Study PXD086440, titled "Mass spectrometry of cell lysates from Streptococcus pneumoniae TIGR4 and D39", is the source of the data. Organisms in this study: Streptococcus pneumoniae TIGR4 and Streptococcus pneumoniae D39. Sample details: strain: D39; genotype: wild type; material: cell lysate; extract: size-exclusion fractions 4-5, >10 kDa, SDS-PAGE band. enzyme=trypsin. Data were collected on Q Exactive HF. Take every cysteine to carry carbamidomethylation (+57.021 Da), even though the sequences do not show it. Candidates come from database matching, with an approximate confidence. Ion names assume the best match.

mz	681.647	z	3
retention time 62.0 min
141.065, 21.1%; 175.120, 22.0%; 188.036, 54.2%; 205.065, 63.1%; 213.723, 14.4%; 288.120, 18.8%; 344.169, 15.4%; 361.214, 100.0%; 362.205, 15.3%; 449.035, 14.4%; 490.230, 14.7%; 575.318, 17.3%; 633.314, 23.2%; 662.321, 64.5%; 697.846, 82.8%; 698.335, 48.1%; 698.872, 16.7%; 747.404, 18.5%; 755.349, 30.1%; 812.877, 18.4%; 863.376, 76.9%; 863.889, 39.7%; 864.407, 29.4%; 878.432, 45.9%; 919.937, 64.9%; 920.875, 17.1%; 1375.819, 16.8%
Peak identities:
- 697.85: y11++
- 919.94: y15++
- 662.32: y5
- 205.07: b2
- 755.35: y12++
- 633.31: y10++
- 175.12: y1
- 141.07: b2-CH4SO
- 812.88: y13++
- 344.17: y2-NH3
Sequence: GM[Oxidation]ITDDERYNAVTAEWR (confidence 90%)
Chemical formula: C86H131N25O31S
Theoretical neutral mass: 2041.9164 Da
Backbone bonds with an ion: 7 of 16
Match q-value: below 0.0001
Neutral mass: 2041.919 Da
Stretches of unproven order: G1-M2, I3-T4, R8-V12, T13-W16